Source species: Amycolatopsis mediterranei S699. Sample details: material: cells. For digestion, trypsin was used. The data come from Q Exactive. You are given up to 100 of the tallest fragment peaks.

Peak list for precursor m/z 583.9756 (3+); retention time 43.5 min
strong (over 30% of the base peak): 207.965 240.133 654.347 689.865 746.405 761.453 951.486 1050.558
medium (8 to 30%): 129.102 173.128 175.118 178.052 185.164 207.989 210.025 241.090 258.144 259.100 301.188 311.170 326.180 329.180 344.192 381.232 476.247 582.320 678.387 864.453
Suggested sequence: GGGSLAGSIVSADKEFVR
Probability correct: 0.99
Other possibilities: n/a
Chemical formula: C75H124N22O26 | Theoretical neutral mass: 1748.9057 Da | Precursor error: -0.4 ppm | Explained intensity: 70% | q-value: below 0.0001 | Protein's organism: Amycolatopsis mediterranei | Precursor neutral mass: 1748.905 Da | Order not shown by the fragments: G1-S4, G7-S8, A12-D13, K14-V17
Interpreted peaks: 175.118: y1 | 240.133: int. KE-18 | 241.090: b4-18 | 258.144: int. KE | 259.100: b4 | 329.180: int. GSLA | 476.247: y8^2+ | 582.320: y10^2+ | 654.347: y12^2+ | 678.387: y5 | 689.865: y13^2+ | 746.405: y14^2+ | 864.453: y7 | 951.486: y8 | 1050.558: y9